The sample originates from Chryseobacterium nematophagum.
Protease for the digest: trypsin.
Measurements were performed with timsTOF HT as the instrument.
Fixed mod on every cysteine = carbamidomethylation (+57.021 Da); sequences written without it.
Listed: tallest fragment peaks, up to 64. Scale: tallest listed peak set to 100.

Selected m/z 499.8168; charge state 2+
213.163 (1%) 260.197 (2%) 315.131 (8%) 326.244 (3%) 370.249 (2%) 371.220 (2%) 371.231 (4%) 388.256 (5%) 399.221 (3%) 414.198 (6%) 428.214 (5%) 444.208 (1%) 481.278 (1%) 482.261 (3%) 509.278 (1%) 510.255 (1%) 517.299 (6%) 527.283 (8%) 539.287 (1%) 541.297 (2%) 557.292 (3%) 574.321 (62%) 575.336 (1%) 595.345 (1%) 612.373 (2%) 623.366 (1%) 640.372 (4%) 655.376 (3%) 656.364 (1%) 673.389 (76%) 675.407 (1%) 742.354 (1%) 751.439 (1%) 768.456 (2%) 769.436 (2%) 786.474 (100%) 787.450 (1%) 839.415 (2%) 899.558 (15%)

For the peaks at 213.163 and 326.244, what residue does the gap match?
The gap amounts to 113.081; the matching residue is leucine or isoleucine (L/I) at residue mass 113.084.

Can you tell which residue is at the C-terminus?
It is lysine (K).

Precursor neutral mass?
997.619 Da, the result of (m/z minus 1.00728) times 2.

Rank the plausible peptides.
VLLVGEQLK, confident, 99%

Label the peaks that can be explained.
{"y7+": 786.474, "y6+": 673.389, "y5+": 574.321, "y8+": 899.558, "GEQ internal": 315.131, "y4+": 517.299, "VGEQ internal": 414.198, "GEQL internal": 428.214, "y3+": 388.256, "y3-NH3+": 371.231, "b3+": 326.244, "y5-NH3+": 557.292, "y6-H2O+": 655.376, "y7-H2O+": 768.456, "y2+": 260.197, "y6-NH3+": 656.364, "b2+": 213.163}

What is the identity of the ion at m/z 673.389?
m/z: 673.389 | Ion: y6+ | Description: the last 6 residues (VGEQLK), charge 1+